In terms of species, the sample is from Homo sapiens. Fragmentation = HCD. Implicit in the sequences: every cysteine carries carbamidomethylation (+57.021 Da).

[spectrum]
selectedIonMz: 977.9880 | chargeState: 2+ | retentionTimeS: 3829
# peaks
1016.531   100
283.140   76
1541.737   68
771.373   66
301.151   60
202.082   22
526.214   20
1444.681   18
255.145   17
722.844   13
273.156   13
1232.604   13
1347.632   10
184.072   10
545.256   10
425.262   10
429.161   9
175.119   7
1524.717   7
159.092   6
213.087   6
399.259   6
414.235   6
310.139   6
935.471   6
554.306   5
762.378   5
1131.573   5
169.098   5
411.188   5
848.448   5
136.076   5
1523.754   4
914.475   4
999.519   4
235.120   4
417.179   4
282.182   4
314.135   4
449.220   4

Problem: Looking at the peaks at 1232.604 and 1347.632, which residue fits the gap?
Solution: The interval measures 115.028 and matches aspartate (D), residue mass 115.027.

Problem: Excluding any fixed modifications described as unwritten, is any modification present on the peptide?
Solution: Yes, list carbamylation on the N-terminus.

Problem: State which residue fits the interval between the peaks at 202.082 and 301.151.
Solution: That is a gap of 99.069, so it matches valine (V) (residue mass 99.068).

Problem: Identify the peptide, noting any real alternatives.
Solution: [Carbamyl]-ASVLPPDTDPAFFEHLR - 99%

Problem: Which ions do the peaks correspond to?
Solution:
int. PA	169.098
y1	175.119
b2-H2O	184.072
b2	202.082
int. PD	213.087
a3	273.156
b3-H2O	283.140
b3	301.151
int. PPD	310.139
int. PDT	314.135
int. PPDT	411.188
b4	414.235
y3	425.262
int. PDTD	429.161
int. PPDTD	526.214
y4	554.306
y12(2+)	722.844
y13(2+)	771.373
y6	848.448
y8	1016.531
y10	1232.604
y11	1347.632
y12	1444.681
y13-NH3	1524.717
y13	1541.737

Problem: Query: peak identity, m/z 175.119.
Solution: The peak at m/z 175.119 is assigned to y1, which represents the last residue (R), charge 1+.